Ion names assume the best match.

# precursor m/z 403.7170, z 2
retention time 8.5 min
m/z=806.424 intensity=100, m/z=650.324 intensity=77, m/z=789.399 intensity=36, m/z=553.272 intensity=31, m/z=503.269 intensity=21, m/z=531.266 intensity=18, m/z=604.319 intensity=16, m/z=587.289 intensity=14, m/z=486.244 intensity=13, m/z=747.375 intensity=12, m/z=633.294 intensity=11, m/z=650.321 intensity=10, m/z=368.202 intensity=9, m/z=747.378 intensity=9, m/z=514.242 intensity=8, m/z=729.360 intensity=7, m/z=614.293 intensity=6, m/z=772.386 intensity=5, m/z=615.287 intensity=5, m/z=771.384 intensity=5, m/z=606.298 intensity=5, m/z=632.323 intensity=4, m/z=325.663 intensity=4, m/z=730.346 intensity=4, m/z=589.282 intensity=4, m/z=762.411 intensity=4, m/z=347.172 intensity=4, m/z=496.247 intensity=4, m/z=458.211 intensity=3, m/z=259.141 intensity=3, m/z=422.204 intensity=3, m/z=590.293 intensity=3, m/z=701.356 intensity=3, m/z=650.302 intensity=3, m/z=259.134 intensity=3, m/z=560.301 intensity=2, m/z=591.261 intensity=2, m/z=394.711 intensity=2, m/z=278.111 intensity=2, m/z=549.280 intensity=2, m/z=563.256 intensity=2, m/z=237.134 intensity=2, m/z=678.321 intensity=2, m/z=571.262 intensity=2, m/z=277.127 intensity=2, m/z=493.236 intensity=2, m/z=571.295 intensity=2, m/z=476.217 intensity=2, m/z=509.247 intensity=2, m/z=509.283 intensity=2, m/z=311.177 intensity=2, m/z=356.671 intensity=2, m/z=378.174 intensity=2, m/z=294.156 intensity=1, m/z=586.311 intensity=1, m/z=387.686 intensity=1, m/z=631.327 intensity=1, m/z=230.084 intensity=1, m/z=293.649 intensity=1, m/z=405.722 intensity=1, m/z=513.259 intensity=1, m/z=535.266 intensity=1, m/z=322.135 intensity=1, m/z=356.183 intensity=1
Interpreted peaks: y4 496.247 | y5 553.272 | y6 650.324 | y6^2+ 325.663 | b3 311.177 | b4 368.202 | b5 531.266 | b6 632.323 | y2-NH3 259.141 | y3-NH3 422.204 | y5-H2O 535.266 | y6-NH3 633.294 | b2-NH3 237.134 | b3-NH3 294.156 | b5-H2O 513.259 | b5-NH3 514.242 | b6-H2O 614.293 | b6-NH3 615.287 | a5 503.269 | a6 604.319 | prec-H2O^2+ 394.711 | prec 806.424 | internal GGY 278.111
Assignment: RPGGYTR [almost certain]
Modified residues: none
Formula: C34H55N13O10
Monoisotopic mass: 805.4195 Da
Precursor mass error: -0.0 ppm
Matched intensity: 64%
Backbone bonds with an ion: 6 of 6
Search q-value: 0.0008
Species: Flavobacterium johnsoniae
Cleavage: one end was not made by the enzyme

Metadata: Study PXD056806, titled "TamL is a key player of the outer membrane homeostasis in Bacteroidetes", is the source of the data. Sample organism: Flavobacterium johnsoniae. Recorded for this sample: medium: CYE medium. The protease used was trypsin. Instrument | timsTOF Pro.